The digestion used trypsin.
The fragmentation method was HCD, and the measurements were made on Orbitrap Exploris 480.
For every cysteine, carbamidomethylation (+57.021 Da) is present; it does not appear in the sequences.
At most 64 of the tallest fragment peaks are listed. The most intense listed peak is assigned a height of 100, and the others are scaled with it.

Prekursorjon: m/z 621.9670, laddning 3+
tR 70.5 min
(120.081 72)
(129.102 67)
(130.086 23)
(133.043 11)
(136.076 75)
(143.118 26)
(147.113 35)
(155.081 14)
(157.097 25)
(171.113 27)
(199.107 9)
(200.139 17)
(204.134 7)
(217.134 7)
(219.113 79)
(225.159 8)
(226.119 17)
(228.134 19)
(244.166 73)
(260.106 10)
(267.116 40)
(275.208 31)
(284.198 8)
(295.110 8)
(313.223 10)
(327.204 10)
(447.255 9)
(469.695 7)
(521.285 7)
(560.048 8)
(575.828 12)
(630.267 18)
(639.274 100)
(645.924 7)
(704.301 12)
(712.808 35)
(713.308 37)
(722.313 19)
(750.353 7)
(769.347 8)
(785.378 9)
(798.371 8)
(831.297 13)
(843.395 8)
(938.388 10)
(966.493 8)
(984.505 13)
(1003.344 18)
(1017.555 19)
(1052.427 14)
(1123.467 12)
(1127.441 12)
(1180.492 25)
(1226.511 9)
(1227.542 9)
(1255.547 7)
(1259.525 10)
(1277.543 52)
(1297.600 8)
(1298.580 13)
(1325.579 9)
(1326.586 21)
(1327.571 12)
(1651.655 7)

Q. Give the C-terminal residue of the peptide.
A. That is lysine (K).

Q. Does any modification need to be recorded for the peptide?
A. The answer is no.

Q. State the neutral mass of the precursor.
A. Computed: 1862.879 Da. Method: (m/z − 1.00728) × 3.

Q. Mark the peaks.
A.
y1: 147.113
y2: 275.208
y4: 447.255
y6: 722.313
y8: 938.388
y8++: 469.695
y9: 1052.427
y10: 1123.467
y11: 1180.492
y12: 1277.543
y12++: 639.274
y13++: 712.808
y14++: 769.347
b2: 157.097
b4: 327.204
y1-NH3: 130.086
y6-H2O: 704.301
y12-H2O: 1259.525
y12-H2O++: 630.267
a2: 129.102
GL-CO internal: 143.118
PG internal: 155.081
GL internal: 171.113
PGA internal: 226.119
GLG internal: 228.134
LGI internal: 284.198
immonium F: 120.081
immonium C(cam): 133.043
y13++ isotope: 713.308

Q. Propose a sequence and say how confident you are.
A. VGLGIFPGANTDCDGDKK, 99%